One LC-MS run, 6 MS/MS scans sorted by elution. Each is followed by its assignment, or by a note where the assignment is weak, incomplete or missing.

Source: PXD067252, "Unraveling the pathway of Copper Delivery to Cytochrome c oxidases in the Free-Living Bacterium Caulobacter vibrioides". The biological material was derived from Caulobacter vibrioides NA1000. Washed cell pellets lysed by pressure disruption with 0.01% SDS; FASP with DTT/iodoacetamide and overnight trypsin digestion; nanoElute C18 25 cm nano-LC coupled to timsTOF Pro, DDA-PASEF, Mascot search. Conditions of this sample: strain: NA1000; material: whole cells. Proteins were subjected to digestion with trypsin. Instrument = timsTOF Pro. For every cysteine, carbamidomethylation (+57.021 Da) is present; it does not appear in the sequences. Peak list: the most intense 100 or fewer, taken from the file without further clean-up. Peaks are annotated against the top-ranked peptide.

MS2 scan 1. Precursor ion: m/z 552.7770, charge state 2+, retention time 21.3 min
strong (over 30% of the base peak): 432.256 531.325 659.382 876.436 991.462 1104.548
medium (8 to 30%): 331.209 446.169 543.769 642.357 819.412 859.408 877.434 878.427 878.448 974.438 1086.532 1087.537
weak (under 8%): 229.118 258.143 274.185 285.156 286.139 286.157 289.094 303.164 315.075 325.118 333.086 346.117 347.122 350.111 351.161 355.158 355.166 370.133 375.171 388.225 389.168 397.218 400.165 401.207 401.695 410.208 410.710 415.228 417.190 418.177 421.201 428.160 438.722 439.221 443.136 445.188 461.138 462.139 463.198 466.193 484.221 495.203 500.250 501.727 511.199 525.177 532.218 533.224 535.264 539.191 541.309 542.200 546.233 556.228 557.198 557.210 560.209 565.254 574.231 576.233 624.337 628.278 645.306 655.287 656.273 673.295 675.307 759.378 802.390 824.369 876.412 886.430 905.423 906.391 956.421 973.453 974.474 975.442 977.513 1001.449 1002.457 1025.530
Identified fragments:
274.19	y2 +VR
331.21	y3 +G
432.26	y4 +T
531.33	y5 +V
659.38	y6 +Q
819.41	y7 +C
410.21	y7^2
876.44	y8 +G
438.72	y8^2
991.46	y9 +D
229.12	b2 +LD
286.14	b3 +G
446.17	b4 +C
574.23	b5 +Q
673.30	b6 +V
415.23	y4-NH3
642.36	y6-NH3
802.39	y7-NH3
401.21	y7-H2O^2
401.70	y7-NH3^2
859.41	y8-NH3
973.45	y9-H2O
974.44	y9-NH3
428.16	b4-H2O
557.20	b5-NH3
655.29	b6-H2O
656.27	b6-NH3
258.14	a3
418.18	a4
546.23	a5
645.31	a6
543.77	prec-H2O^2
1104.55	prec
289.09	CQ internal
333.09	DGC internal
346.12	GCQ internal
445.19	GCQV internal
347.12	GCQ internal+i
439.22	y8^2+i
877.43	y8+i
975.44	y9-NH3+i
Potential peptides:
1) LDGCQVTGVR 0.99
PTMs: only the fixed ones; Calculated mass: 1103.5393 Da; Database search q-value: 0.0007; Specificity: one end was not made by the enzyme; Order taken from the database: V9-R10

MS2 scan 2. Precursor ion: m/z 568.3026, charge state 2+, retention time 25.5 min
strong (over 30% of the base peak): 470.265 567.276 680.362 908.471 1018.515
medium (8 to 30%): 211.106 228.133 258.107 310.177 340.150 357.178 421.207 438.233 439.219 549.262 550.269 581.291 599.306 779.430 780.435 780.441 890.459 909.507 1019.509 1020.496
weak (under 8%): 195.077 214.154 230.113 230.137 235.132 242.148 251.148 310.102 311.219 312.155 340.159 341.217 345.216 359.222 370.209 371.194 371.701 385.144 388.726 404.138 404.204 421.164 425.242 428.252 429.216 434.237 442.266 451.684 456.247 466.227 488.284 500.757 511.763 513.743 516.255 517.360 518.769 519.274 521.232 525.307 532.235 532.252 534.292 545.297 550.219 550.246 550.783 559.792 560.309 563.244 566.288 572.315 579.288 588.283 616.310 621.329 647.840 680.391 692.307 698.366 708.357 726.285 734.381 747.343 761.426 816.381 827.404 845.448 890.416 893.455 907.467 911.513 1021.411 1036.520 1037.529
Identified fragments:
310.18	y2 +YK
439.22	y3 +Q[+0.9840]
680.36	y5 +LQ
779.43	y6 +V
908.47	y7 +E
518.77	y8^2 +Q
228.13	b2 +VQ
357.18	b3 +E
456.25	b4 +V
421.21	y3-H2O
550.25	y4-NH3
890.46	y7-H2O
1018.52	y8-H2O
211.11	b2-NH3
340.15	b3-NH3
438.23	b4-H2O
428.25	a4
559.79	prec-NH3^2
214.15	LQ-CO internal
230.11	QE-CO internal
242.15	LQ internal
258.11	QE internal
341.22	VLQ internal
371.19	LQQ[+0.9840] internal
519.27	y8^2+i
780.44	y6+i
Potential peptides:
1) VQEVLQQ[+0.9840]YK 0.70
2) VQEVLQ[+0.9840]QYK 0.25
Too few site-determining ions to place the modification firmly.

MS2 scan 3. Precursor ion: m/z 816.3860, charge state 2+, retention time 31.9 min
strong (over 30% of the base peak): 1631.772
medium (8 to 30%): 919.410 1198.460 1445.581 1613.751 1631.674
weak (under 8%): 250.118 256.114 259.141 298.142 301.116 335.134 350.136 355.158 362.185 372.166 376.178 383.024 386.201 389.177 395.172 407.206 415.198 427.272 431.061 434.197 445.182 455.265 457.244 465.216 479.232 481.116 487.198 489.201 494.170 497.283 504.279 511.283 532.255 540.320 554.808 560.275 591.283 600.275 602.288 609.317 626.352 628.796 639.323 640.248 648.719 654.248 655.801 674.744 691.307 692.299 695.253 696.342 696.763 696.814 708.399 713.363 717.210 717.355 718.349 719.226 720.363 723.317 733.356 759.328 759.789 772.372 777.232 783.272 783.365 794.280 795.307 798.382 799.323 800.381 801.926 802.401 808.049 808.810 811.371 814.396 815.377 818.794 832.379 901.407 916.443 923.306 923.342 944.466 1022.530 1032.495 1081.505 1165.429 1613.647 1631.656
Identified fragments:
717.36	y7
832.38	y8 +N[+0.9840]
919.41	y9 +S
1032.50	y10 +L
372.17	b3 +HAY
487.20	b4 +D
600.28	b5 +L
713.36	b6 +L
800.38	b7 +S
386.20	y3-NH3
457.24	y4-NH3
901.41	y9-H2O
655.80	b13-H2O^2
1631.77	prec
Potential peptides:
1) HAYDLLSN[+0.9840]GADAVER 0.40
2) anything else 0.60

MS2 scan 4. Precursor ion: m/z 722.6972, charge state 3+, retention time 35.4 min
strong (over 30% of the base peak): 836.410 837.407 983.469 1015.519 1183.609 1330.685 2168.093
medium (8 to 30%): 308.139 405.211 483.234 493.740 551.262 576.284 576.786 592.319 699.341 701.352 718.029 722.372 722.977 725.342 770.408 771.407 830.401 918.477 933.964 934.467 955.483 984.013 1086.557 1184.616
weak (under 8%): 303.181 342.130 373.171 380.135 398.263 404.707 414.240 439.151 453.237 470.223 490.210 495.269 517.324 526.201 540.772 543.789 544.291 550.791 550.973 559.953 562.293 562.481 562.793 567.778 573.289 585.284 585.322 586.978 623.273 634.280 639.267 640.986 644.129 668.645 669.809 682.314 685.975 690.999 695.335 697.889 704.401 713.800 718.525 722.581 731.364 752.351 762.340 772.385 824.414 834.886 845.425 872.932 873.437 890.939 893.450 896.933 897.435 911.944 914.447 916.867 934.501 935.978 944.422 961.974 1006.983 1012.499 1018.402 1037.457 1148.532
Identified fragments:
918.48	y8
1015.52	y9 +P
1086.56	y10 +A
543.79	y10^2
1183.61	y11 +P
592.32	y11^2
1330.69	y12 +F
699.34	b7
836.41	b8 +H
983.47	b9 +F
540.77	b10^2 +P
576.28	b11^2 +A
495.27	b5-H2O
682.31	b7-NH3
483.23	b9-H2O^2
567.78	b11-NH3^2
955.48	a9
342.13	PN[+0.9840]E internal
544.29	y10^2+i
576.79	b11^2+i
837.41	b8+i
1184.62	y11+i
Potential peptides:
1) RPATSADHFPAPFPN[+0.9840]EIAAR 0.40
2) anything else 0.60

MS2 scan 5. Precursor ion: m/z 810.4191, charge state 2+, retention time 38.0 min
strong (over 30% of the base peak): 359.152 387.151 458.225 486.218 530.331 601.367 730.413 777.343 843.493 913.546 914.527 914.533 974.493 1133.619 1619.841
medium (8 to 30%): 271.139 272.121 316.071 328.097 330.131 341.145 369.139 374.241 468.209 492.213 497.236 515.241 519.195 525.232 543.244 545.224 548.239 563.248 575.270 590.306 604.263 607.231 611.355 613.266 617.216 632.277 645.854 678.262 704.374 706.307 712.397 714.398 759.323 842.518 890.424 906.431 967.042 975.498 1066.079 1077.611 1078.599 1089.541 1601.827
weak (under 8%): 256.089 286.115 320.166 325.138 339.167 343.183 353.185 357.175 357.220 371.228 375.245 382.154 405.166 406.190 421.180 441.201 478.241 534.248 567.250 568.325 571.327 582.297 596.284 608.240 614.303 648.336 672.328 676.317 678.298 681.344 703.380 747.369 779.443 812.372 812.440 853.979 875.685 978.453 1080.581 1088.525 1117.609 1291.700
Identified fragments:
374.24	y3 +NIK
530.33	y5 +GV
601.37	y6 +A
730.41	y7 +Q[+0.9840]
843.49	y8 +L
914.53	y9 +A
1077.61	y10 +Y
645.85	y13^2 +GVG
703.38	y14^2 +D
330.13	b3 +VDD
387.15	b4 +G
486.22	b5 +V
543.24	b6 +G
706.31	b7 +Y
777.34	b8 +A
890.42	b9 +L
357.22	y3-NH3
369.14	b4-H2O
468.21	b5-H2O
525.23	b6-H2O
759.32	b8-H2O
458.23	a5
1619.84	prec
271.14	GVN internal
357.18	Q[+0.9840]AGV internal
375.25	y3+i
Potential peptides:
1) VDDGVGYALQ[+0.9840]AGVNIK 0.99
PTMs: deamidation on Q10; Calculated mass: 1618.8203 Da; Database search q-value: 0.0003; Order taken from the database: V1-D2, G12-V13, N14-K16

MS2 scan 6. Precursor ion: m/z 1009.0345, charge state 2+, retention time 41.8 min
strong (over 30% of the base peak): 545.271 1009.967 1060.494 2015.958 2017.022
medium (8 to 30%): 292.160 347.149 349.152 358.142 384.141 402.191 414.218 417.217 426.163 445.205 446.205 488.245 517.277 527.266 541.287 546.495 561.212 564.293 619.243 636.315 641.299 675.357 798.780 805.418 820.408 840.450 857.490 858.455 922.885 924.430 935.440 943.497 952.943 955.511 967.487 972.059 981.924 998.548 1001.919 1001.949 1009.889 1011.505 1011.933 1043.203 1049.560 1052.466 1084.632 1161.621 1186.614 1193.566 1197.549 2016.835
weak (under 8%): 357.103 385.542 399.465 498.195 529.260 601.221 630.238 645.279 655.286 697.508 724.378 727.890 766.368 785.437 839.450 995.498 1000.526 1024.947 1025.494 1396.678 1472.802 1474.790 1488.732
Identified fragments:
417.22	y4
564.29	y5 +F
820.41	y8 +GQA
935.44	y9 +N[+0.9840]
1161.62	y11 +LL
1472.80	y14 +PTI
446.21	b4
545.27	b5 +V
727.89	y14-H2O^2
358.14	b3-NH3
527.27	b5-H2O
839.45	b8-NH3
1000.53	prec-NH3^2
Potential peptides:
1) QVM[+15.9949]AVPTILLN[+0.9840]GQAFGQGR 0.60
2) anything else 0.40